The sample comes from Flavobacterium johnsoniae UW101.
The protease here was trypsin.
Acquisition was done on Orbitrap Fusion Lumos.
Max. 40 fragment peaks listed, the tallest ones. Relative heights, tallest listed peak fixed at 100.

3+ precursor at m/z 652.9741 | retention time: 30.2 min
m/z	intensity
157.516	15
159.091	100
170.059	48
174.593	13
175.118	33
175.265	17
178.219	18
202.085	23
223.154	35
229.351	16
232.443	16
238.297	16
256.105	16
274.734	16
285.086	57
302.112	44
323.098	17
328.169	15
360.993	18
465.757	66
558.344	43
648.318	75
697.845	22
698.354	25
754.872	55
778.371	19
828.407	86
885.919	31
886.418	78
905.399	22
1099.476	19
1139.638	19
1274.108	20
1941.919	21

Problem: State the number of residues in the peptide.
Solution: It contains 16 residues.

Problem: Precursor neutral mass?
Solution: Evaluating 3 × (m/z − 1.00728) gives 1955.900 Da.

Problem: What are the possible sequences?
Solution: WDFNVSYDEKDAVGRR (prob. 99%)

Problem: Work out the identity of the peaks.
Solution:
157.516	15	unassigned
159.091	100	imm(W)
170.059	48	unassigned
174.593	13	unassigned
175.118	33	y1
175.265	17	unassigned
178.219	18	unassigned
202.085	23	unassigned
223.154	35	unassigned
229.351	16	unassigned
232.443	16	unassigned
238.297	16	unassigned
256.105	16	unassigned
274.734	16	unassigned
285.086	57	unassigned
302.112	44	b2
323.098	17	unassigned
328.169	15	unassigned
360.993	18	unassigned
465.757	66	y8++
558.344	43	y5
648.318	75	y11++
697.845	22	y12++
698.354	25	unassigned
754.872	55	y13++
778.371	19	unassigned
828.407	86	y14++
885.919	31	y15++
886.418	78	unassigned
905.399	22	unassigned
1099.476	19	unassigned
1139.638	19	unassigned
1274.108	20	unassigned
1941.919	21	unassigned